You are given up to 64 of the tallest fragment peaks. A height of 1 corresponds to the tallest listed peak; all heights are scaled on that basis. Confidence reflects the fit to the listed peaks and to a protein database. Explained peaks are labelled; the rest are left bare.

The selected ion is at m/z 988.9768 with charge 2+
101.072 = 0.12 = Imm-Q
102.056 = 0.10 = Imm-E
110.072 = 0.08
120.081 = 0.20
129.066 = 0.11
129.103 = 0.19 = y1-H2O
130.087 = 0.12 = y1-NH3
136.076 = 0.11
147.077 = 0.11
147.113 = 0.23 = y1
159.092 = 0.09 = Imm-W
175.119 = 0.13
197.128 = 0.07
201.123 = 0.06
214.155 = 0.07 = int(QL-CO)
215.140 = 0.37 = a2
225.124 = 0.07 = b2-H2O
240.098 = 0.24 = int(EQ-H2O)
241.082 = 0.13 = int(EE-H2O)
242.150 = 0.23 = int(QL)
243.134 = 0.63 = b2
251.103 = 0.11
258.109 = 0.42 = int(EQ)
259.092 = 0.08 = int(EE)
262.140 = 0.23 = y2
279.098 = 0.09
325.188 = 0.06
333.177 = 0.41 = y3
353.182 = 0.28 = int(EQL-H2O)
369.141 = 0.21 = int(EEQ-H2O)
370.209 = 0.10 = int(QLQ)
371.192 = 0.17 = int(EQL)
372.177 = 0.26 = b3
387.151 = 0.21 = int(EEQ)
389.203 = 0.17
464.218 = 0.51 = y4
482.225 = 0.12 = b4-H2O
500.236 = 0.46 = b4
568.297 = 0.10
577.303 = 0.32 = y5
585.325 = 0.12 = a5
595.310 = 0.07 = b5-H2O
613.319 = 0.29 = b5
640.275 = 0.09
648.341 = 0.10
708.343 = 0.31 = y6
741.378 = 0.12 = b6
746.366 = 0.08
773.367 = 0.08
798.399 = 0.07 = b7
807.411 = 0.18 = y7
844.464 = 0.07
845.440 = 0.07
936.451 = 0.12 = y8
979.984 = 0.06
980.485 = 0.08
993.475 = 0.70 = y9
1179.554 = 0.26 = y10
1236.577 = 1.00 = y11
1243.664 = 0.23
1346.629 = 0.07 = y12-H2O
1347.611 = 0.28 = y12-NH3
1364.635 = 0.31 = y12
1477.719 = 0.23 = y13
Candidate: LEEQLQGWGEVMLMADK (0.99)
Modified residues: none; Monoisotopic mass: 1975.9383 Da; Explained intensity: 82%; Bond coverage: 15 of 16; Source protein: ADP-ribosylation factor-like protein 6-interacting protein 1 (ARL6IP1, Q15041); Residues: 19-35; Taxon: Homo sapiens; Stretches of unproven order: L1-E2

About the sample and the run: The origin of the sample is Homo sapiens. The sample: material: bladder tissue; method: LC-MS/MS, Q Exactive HF. Fragmentation = HCD.